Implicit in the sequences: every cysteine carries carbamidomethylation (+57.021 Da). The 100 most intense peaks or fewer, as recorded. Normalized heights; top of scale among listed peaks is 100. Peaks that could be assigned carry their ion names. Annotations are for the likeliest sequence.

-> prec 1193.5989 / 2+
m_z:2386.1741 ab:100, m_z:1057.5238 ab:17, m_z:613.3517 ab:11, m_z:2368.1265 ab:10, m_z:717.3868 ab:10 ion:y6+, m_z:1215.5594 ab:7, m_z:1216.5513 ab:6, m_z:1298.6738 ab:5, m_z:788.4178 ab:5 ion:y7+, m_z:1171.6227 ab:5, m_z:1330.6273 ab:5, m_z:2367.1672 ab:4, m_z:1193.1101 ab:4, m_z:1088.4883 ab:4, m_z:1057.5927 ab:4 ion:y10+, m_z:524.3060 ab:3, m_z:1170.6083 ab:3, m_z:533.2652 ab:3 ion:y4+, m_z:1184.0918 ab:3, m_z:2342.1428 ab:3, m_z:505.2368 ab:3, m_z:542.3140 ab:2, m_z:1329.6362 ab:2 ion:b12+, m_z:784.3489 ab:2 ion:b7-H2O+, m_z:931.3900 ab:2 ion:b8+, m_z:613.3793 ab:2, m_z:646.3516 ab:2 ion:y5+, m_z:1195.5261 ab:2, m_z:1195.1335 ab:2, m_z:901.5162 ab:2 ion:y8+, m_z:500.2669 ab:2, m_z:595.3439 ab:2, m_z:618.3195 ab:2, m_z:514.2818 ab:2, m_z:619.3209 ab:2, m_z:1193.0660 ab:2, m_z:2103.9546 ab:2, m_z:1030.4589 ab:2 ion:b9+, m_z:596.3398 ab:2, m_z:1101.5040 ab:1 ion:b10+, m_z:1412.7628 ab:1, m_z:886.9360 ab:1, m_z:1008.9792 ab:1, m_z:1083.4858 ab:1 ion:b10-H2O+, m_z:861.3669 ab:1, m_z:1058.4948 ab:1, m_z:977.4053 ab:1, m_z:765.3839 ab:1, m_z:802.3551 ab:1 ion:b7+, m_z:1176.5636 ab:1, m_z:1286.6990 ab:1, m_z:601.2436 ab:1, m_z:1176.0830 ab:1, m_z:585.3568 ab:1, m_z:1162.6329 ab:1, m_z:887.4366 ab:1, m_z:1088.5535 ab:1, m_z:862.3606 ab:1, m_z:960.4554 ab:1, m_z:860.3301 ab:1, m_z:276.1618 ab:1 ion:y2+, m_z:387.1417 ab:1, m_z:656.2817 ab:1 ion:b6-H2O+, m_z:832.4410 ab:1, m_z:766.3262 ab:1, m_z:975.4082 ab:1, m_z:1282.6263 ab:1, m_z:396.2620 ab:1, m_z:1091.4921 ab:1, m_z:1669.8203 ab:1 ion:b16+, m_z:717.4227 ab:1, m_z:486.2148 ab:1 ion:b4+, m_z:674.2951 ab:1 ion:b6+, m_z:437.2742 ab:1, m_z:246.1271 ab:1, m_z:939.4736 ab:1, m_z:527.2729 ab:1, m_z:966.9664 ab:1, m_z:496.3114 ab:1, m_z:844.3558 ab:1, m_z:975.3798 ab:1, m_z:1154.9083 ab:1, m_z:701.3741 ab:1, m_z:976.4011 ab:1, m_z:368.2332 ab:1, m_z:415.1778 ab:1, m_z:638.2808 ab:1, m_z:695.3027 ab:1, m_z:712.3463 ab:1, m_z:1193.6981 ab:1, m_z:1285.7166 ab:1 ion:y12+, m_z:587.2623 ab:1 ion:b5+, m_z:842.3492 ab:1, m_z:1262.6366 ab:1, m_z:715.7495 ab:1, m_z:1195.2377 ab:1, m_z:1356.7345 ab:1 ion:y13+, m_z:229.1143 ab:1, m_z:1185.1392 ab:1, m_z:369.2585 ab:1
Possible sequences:
  EQEVTSQEVALDGVLAALQETR: fairly high
Modified residues: none
Chemical formula: C100H168N28O39
Theoretical neutral mass: 2385.2023 Da
Precursor error: -8.0 ppm
Intensity explained: 14%
Cleavages seen: 14 of 21
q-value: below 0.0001
Protein match: Pentraxin 3 (ptx3a, A0A8D0D8I8)
Measured neutral mass: 2385.183 Da
Likely also present: GEALTEEMNIQLPENVIDGSAR (2+, m/z 1193.57): 505.2368: y5+, 618.3195: y6+, 861.3669: b8+, 975.4082: b9+, 1057.5238: y10+, 1088.4883: b10+, 1170.6083: y11+, 1216.5513: b11+, 1298.6738: y12+

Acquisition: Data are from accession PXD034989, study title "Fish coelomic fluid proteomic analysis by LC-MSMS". The study characterises the proteome of rainbow trout coelomic fluid and looks for proteins that explain why salmonid eggs stay viable after ovulation. Coelomic fluid from three salmonid species was compared with ovarian fluid from non-salmonid fishes. Rainbow trout coelomic fluid was also fractionated by gel filtration and anion exchange, and the fractions that preserved egg viability were analysed. Enzymatic digestion was performed using trypsin. Which instrument? timsTOF Pro.